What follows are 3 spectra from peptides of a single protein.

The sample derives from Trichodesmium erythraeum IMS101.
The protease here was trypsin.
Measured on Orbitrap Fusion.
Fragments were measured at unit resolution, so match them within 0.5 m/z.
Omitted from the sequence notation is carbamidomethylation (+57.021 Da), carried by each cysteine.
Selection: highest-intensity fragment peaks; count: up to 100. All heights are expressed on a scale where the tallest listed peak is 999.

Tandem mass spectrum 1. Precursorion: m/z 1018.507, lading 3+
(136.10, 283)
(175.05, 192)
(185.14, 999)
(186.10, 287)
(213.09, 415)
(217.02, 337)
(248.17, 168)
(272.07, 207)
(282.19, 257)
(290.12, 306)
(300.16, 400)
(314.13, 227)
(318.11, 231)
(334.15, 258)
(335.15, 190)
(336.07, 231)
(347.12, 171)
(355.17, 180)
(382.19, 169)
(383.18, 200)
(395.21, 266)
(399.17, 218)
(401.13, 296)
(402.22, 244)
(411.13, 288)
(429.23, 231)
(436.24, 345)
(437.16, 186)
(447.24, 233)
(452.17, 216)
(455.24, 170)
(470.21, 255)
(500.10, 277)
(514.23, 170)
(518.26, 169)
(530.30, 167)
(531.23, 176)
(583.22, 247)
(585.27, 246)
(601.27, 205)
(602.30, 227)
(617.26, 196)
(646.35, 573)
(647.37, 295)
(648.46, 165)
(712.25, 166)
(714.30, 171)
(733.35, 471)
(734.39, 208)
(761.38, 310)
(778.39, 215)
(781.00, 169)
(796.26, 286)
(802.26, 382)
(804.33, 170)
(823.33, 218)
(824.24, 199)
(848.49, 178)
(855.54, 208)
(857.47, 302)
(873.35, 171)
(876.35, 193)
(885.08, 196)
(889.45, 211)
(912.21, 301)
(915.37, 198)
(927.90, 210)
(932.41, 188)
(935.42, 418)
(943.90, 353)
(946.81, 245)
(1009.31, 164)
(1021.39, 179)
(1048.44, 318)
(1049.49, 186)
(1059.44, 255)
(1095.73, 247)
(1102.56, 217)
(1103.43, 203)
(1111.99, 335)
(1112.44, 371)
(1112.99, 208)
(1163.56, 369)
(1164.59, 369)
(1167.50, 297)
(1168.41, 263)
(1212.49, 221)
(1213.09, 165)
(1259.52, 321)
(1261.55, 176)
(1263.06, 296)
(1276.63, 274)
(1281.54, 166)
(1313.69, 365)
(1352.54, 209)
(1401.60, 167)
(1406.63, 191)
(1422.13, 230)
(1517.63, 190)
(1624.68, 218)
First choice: IVSETTSISEVENMEKLDLSDSPITSTK [99%]
Interpreted peaks: 185.14 = a2, 646.35 = y6, 733.35 = y7, 935.42 = y9, 213.09 = b2, 300.16 = b3, 1112.44 = y20^2+, 1163.56 = y11, 436.24 = y4, 1048.44 = y10, 1263.06 = y23^2+, 647.37 = y6 isotope, 1276.63 = y12, 282.19 = b3-H2O, 429.23 = b4, 318.11 = y3-NH3, 889.45 = b16^2+, 734.39 = y7 isotope, 272.07 = a3, 335.15 = y3, 1049.49 = y10 isotope, 848.49 = y8, 531.23 = y5-H2O, 248.17 = y2, 530.30 = b5

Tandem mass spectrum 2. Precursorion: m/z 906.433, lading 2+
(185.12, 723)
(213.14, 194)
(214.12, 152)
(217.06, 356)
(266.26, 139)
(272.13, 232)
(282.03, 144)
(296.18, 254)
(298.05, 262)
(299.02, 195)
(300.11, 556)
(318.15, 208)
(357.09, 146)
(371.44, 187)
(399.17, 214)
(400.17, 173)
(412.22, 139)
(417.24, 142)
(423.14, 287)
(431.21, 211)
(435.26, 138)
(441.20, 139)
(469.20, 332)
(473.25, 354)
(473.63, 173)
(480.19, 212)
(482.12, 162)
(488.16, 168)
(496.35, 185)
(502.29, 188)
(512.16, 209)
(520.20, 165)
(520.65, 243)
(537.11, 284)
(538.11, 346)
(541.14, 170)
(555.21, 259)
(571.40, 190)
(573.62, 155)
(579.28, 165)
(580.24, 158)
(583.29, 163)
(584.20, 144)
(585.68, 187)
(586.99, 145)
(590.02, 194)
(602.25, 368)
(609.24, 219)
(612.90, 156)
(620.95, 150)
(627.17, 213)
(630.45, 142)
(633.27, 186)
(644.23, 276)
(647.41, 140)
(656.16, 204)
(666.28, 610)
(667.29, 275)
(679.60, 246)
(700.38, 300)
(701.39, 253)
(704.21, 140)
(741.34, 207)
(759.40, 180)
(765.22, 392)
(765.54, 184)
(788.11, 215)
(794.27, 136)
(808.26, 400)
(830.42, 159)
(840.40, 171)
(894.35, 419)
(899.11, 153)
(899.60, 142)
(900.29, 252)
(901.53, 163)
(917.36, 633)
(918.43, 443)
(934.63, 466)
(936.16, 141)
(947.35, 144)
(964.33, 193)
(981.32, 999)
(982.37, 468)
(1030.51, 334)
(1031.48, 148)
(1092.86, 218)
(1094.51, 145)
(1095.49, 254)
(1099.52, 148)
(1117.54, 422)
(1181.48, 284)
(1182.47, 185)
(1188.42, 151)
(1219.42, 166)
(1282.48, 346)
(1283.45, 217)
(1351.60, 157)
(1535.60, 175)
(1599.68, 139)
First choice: IVSETTSISEVENM(ox)EK [99%]
Interpreted peaks: 981.32 = y8, 185.12 = a2, 666.28 = y5, 300.11 = b3, 982.37 = y8 isotope, 894.35 = y7, 765.22 = y6, 1282.48 = y11, 700.38 = b7-H2O, 423.14 = y3, 537.11 = y4, 1181.48 = y10, 667.29 = y5 isotope, 272.13 = a3, 1283.45 = y11 isotope, 512.16 = b5-H2O, 213.14 = b2, 964.33 = y8-NH3, 502.29 = a5, 1182.47 = y10 isotope, 1094.51 = y9, 282.03 = b3-H2O, 1599.68 = y14

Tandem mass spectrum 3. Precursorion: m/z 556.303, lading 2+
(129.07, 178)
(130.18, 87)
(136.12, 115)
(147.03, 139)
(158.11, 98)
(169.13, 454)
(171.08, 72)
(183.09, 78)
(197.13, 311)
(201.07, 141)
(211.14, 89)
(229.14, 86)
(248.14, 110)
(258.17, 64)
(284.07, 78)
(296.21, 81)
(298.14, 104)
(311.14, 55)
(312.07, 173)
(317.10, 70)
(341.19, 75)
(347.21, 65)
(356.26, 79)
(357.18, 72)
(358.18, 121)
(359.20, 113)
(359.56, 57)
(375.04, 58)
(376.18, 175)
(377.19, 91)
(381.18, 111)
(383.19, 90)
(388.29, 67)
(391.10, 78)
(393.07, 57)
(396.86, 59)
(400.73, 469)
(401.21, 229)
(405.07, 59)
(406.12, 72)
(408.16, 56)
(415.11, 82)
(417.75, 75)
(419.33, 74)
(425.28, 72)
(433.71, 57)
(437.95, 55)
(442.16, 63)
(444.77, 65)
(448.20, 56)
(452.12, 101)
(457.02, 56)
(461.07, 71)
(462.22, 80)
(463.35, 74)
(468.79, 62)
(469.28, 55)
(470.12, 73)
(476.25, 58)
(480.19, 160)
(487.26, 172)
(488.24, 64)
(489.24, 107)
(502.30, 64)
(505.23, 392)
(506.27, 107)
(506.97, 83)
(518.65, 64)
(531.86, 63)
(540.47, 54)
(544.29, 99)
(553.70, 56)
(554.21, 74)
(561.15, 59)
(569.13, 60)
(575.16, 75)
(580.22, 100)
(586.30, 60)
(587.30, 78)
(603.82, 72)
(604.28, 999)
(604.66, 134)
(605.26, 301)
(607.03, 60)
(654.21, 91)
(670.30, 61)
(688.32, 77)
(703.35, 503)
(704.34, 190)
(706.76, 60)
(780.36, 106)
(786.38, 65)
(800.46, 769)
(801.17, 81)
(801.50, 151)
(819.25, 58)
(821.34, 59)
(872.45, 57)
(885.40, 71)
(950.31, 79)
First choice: (pyro)-QVTPVVEQTK [99%]
Interpreted peaks: 604.28 = y5, 800.46 = y7, 703.35 = y6, 400.73 = y7^2+, 505.23 = y4, 704.34 = y6 isotope, 129.07 = y1-H2O, 376.18 = y3, 312.07 = b3, 487.26 = y4-H2O, 147.03 = y1, 358.18 = y3-H2O, 381.18 = a4, 248.14 = y2, 506.27 = y4 isotope, 211.14 = b2, 587.30 = y5-NH3, 391.10 = b4-H2O, 183.09 = a2, 284.07 = a3, 586.30 = y5-H2O

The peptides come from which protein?
Ycf66-like protein (Tery_3901, Q10XT8).

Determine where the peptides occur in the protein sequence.
QVTPVVEQTK (81-90), IVSETTSISEVENMEK (107-122), IVSETTSISEVENMEKLDLSDSPITSTK (107-134).

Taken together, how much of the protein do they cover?
Residues covered: 38; residues in the protein: 382; coverage: 10%.